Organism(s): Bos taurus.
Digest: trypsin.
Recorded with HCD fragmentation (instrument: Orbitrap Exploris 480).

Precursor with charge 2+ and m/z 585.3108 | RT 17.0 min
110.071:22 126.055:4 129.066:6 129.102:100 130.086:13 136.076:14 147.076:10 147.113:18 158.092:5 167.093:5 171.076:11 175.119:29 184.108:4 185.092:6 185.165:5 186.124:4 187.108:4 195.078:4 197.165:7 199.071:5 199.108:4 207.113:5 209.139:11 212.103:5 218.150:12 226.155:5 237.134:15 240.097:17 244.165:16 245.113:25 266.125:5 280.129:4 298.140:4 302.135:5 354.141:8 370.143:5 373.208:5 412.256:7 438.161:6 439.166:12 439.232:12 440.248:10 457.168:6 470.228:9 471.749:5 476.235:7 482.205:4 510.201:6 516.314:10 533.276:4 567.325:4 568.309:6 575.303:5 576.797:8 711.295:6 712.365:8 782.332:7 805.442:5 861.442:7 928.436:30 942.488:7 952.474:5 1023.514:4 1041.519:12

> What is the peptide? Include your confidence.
{"KISEHVEEAK": "secure, 99%"}

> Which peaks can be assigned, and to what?
110.071 imm. H
129.102 y1-H2O
130.086 y1-NH3
147.113 y1
218.150 y2
354.141 int. SEH
440.248 b4-H2O
476.235 y4
575.303 y5
576.797 parent-NH3++
712.365 y6
928.436 y8
952.474 b8
1023.514 b9
1041.519 y9